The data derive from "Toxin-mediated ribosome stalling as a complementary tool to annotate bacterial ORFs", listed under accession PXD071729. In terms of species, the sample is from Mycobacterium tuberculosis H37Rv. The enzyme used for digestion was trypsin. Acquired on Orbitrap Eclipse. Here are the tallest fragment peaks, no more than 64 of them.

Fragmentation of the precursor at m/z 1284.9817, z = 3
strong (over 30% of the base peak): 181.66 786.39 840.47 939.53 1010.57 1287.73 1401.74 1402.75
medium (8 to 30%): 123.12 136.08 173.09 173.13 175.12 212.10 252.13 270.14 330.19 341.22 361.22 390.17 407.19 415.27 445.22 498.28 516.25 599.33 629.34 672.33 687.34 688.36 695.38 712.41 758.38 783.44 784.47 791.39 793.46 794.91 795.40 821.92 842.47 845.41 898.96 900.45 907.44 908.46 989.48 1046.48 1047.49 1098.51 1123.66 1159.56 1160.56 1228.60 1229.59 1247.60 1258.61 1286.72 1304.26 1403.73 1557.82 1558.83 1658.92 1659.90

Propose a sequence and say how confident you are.
  APTVM[+15.9949]LESSGGLSLQTAATYAETGVDYLAVGALTHSVR: near certain, 99%

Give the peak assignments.
175.12	y1 +R
361.22	y3 +SV
498.28	y4 +H
599.33	y5 +T
712.41	y6 +L
783.44	y7 +A
840.47	y8 +G
939.53	y9 +V
1010.57	y10 +A
1123.66	y11 +L
1286.72	y12 +Y
1401.74	y13 +D
1557.82	y15 +GV
270.14	b3 +APT
516.25	b5 +VM[+15.9949]
629.34	b6 +L
758.38	b7 +E
845.41	b8 +S
989.48	b10 +SG
1046.48	b11 +G
1159.56	b12 +L
695.38	y6-NH3
252.13	b3-H2O
1228.60	b13-H2O
173.09	int(TA)
341.22	int(LAVG)
390.17	int(M[+15.9949]LE)
407.19	int(AATY)
687.34	int(PTVM[+15.9949]LE)
136.08	imm. Y
1047.49	b11 isotope
1229.59	b13-H2O isotope
1287.73	y12 isotope
1402.75	y13 isotope
1558.83	y15 isotope